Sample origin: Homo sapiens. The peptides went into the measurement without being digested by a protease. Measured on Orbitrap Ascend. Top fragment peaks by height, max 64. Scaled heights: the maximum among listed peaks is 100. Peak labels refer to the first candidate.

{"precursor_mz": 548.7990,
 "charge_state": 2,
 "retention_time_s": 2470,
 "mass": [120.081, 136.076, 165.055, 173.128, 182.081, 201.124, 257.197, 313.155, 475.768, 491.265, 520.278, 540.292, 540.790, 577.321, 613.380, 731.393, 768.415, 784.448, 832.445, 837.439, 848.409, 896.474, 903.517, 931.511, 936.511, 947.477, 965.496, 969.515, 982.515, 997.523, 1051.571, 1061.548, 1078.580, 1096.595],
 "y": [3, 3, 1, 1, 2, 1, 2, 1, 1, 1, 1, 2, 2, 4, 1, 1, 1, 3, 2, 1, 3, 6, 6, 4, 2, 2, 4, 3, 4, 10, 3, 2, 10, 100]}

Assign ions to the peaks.
313.155: y2
768.415: y6
896.474: y7
997.523: y8
201.124: b2
613.380: b5
784.448: b7
931.511: b8
173.128: a2
903.517: a8
1096.595: p
120.081: F immonium

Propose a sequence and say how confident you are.
1) VTQRKGNFF, 99%

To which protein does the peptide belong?
DAZ-associated protein 2 (DAZAP2, Q15038), residues 149 to 157.

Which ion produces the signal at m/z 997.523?
It is y8 at m/z 997.523: the last 8 residues (TQRKGNFF), charge 1+.

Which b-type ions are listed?
b2, b5, b7 and b8.